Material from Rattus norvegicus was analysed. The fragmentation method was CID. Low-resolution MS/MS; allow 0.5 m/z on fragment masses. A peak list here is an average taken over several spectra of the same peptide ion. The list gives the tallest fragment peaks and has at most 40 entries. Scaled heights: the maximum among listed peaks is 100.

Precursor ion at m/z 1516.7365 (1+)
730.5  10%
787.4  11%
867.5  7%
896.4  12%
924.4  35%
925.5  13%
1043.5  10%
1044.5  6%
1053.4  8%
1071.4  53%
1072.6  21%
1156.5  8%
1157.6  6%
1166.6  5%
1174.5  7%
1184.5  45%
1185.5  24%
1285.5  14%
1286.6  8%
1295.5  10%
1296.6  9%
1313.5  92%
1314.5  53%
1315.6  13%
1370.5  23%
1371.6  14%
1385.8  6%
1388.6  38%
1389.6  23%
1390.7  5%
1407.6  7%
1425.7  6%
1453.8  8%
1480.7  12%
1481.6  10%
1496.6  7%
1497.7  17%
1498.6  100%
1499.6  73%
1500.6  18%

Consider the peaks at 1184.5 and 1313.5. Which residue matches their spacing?
That is a gap of 129.0, so it matches glutamate (E) (residue mass 129.0).

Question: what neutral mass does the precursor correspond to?
Mass (neutral) 1515.729 Da, computed as (m/z − 1.00728) × 1.

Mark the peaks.
precursor-H2O = 1498.6; b10 = 1313.5; b8 = 1071.4; b10+i = 1314.5; b9 = 1184.5; b7 = 924.4; b9+i = 1185.5; b11 = 1370.5; b8+i = 1072.6; b11+i = 1371.6; a10 or y10-NH3 = 1285.5; b7+i = 925.5; a7 = 896.4; b6 = 787.4; a8 = 1043.5; b10-H2O = 1295.5; y6 = 730.5; b10-H2O+i = 1296.6; y9-H2O or a9 = 1156.5; b8-H2O = 1053.4; y9 = 1174.5; b9-H2O = 1166.6

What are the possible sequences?
ITQFC[Carbamidomethyl]HHFLEGK
Confidence in the match: near certain

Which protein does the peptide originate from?
Protein disulfide-isomerase (P4hb, P04785), residues 341 to 352.

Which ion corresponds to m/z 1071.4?
m/z 1071.4 is assigned as b8, that is, the first 8 residues (ITQFCHHF), charge 1+.

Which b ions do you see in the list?
b6, b7, b8, b9, b10 and b11.